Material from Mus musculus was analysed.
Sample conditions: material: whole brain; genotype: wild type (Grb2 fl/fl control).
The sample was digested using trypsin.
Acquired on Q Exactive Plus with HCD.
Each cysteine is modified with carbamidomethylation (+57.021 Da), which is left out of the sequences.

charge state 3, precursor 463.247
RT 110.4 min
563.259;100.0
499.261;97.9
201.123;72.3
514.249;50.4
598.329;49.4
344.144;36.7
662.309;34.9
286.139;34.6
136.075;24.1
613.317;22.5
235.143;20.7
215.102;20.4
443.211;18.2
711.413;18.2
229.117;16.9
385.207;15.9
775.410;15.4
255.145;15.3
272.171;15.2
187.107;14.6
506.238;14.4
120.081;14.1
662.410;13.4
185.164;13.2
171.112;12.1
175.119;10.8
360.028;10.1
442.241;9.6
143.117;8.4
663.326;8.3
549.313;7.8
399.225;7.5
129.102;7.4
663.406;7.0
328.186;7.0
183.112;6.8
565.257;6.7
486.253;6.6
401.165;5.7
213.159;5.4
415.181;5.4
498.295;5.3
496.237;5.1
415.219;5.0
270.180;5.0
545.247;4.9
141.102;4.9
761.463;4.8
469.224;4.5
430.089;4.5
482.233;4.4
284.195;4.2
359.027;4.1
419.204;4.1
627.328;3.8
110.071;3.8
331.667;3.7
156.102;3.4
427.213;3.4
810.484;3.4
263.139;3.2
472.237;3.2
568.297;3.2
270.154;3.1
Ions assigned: {"y1 +R": 175.119, "y2 +P": 272.171, "y3 +M[+15.9949]": 419.204, "y4 +S": 506.238, "y5 +G": 563.259, "y6^2 +V": 331.667, "y7 +L": 775.410, "b2 +DL": 229.117, "b3 +D": 344.144, "b4 +V": 443.211, "b5 +A": 514.249, "b6 +V": 613.317, "y2-NH3": 255.145, "y4-CH4SO": 442.241, "y5-CH4SO": 499.261, "y5-H2O": 545.247, "y6-CH4SO": 598.329, "y7-CH4SO": 711.413, "y8-CH4SO": 810.484, "b5-H2O": 496.237, "a2": 201.123, "a4": 415.219, "a5": 486.253, "internal VA-CO": 143.117, "internal VA": 171.112, "internal VL-CO": 185.164, "internal DV-CO": 187.107, "internal VL": 213.159, "internal DV": 215.102, "internal VAV": 270.180, "internal AVL": 284.195, "internal DVA": 286.139, "internal LDV": 328.186, "internal DVAV": 385.207, "internal LDVA": 399.225}
Peptide candidates:
#1 DLDVAVLVGSM[+15.9949]PR (confidence 0.99)
Mods: oxidation on M11
Elemental formula: C59H102N16O20S
Theoretical neutral mass: 1386.7177 Da
Explained intensity: 76%
Cleavages seen: 11 of 12
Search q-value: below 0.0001
Organism: Mus musculus
Neutral mass: 1386.719 Da
Residues the ladder does not order: D1-L2